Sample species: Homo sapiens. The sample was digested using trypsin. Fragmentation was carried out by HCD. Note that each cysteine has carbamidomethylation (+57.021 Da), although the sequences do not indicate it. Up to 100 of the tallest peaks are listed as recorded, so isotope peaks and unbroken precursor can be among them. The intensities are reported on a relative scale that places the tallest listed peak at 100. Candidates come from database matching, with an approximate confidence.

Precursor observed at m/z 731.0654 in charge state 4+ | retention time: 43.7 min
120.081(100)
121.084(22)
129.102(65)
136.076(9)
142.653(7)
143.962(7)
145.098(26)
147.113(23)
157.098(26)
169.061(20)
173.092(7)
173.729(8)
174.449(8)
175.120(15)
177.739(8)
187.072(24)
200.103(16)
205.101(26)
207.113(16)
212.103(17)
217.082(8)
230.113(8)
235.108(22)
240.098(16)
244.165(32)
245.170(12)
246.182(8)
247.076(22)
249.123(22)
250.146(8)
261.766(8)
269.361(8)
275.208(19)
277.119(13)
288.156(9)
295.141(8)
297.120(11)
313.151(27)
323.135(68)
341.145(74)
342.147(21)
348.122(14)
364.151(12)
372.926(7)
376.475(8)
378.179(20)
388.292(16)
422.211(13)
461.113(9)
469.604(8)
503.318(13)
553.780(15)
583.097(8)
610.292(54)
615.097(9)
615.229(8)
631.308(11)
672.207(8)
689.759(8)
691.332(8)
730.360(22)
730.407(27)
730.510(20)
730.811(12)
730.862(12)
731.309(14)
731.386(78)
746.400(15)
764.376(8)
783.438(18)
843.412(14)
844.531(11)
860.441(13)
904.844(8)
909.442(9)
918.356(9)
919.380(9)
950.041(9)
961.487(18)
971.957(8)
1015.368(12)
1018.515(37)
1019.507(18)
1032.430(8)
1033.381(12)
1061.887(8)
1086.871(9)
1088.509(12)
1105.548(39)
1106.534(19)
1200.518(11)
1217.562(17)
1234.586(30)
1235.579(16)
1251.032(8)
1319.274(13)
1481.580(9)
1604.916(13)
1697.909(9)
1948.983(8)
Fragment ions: 147.113 -> y1 +K; 275.208 -> y2 +K; 388.292 -> y3 +I; 503.318 -> y4 +D; 746.400 -> y6 +NE; 860.441 -> y7 +N; 961.487 -> y8 +T; 1018.515 -> y9 +G; 1105.548 -> y10 +S; 1234.586 -> y11 +E; 691.332 -> y12^2 +F; 187.072 -> b2 +EG; 129.102 -> y1-H2O; 843.412 -> y7-NH3; 422.211 -> y7-NH3^2; 1088.509 -> y10-NH3; 1217.562 -> y11-NH3; 169.061 -> b2-H2O; 240.098 -> b3-H2O; 341.145 -> b4-H2O; 230.113 -> a3; 348.122 -> internal TMD; 364.151 -> internal SFE; 120.081 -> F immonium; 121.084 -> F immonium iso1; 342.147 -> b4-H2O iso1; 1235.579 -> y11 iso1
Call: EGATMDFDSHSSSTSFESGTNNEDIKK
Probability: 0.90
Precursor error: +0.7 ppm; Cleavages seen: 12 of 26; Species: Homo sapiens; Neutral mass: 2920.232 Da